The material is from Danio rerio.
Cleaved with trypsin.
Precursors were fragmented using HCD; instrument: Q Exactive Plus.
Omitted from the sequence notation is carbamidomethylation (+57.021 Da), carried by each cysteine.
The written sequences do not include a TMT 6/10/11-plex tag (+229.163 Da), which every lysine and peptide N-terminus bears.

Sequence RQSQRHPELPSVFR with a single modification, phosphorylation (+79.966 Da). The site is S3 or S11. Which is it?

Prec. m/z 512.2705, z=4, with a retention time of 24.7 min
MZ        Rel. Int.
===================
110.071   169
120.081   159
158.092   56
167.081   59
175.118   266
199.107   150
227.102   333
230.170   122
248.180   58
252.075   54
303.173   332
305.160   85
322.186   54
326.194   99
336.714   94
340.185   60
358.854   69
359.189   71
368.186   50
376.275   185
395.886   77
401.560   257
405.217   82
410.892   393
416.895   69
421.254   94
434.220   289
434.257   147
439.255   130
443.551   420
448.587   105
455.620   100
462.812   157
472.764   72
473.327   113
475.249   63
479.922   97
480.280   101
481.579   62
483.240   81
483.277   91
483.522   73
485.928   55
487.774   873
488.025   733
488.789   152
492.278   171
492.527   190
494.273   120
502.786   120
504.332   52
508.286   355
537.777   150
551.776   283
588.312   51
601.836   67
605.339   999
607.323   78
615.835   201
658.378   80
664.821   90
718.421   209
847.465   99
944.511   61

The fragment evidence, b8(3+) at 443.551, y4 at 508.286 and y5 at 605.339, agrees with S3 but not with S11. Result: site S3, RQS[+79.9663]QRHPELPSVFR.

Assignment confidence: firm
Assignments:
605.339,y5
487.774,precursor-H3PO4(4+)
488.025,precursor-H3PO4(4+) M+1
443.551,b8(3+)
508.286,y4
227.102,int(PE)
303.173,y5(2+)
551.776,b6(2+)
175.118,y1
718.421,y6
615.835,b8-H3PO4(2+)
110.071,imm. H
120.081,imm. F
199.107,int(PE-CO)
434.257,b5-H3PO4(2+)
230.170,cleaved tag
502.786,b6-H3PO4(2+)
847.465,y7
421.254,y3
664.821,b8(2+)
305.160,y2-NH3
472.764,y8(2+)
944.511,y8
340.185,int(PEL)
158.092,y1-NH3
322.186,y2
588.312,y5-NH3
368.186,b6(3+)